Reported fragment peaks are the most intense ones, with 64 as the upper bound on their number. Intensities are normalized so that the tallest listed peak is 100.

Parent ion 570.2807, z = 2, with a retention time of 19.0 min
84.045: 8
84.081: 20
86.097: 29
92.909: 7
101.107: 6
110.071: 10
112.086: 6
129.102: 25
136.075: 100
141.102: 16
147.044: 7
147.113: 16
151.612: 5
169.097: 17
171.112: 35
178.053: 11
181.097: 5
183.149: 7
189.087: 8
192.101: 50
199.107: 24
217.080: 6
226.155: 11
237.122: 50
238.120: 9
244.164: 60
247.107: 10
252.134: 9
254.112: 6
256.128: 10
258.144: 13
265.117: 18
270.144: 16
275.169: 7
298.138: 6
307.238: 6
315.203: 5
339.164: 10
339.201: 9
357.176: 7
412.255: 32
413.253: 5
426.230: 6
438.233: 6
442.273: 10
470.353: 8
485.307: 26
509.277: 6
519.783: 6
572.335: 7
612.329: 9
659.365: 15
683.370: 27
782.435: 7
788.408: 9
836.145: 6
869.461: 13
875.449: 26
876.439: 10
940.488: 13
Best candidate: YTSESSPIQK
Probability: 0.99
Monoisotopic mass: 1138.5506 Da; Precursor error: -3.3 ppm; Source protein: Protein argonaute (NITMOv2_3729, A0A0K2GGQ5); Residues: 465-474; Precursor neutral mass: 1138.547 Da; Order not shown by the fragments: Y1-T2, P7-I8
Identified fragments:
Imm-E-H2O: 84.045
Imm-K-NH3: 84.081
Imm-L/I: 86.097
Imm-K: 101.107
y1-H2O: 129.102
Imm-Y: 136.075
y1: 147.113
a2: 237.122
b2-H2O: 247.107
y2-NH3: 258.144
b2: 265.117
y2: 275.169
int(PIQ): 339.201
int(SPIQ): 426.230
y8^2+: 438.233
y4: 485.307
y5: 572.335
y6: 659.365
y7: 788.408
y8: 875.449
Probably co-isolated: TPASVAAEPAPK, charge 2, m/z 569.81; its peaks: b2 199.107, y2 244.164, b3 270.144, y3 315.203, b4 357.176, y4 412.255, y6 612.329, y7 683.370, y8 782.435

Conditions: organism=Nitrospira moscoviensis. Experimental condition: run type: fraction series; strain: M-1; genome: NZ_CP011801.1; material: cells; medium: NOB mineral salts medium with nitrite; setting: membrane bioreactor, steady state; extract: soluble protein fraction, high pH reversed-phase fractionated; fraction: high pH fraction 2. The sample was digested using trypsin. Instrument of acquisition: Q Exactive.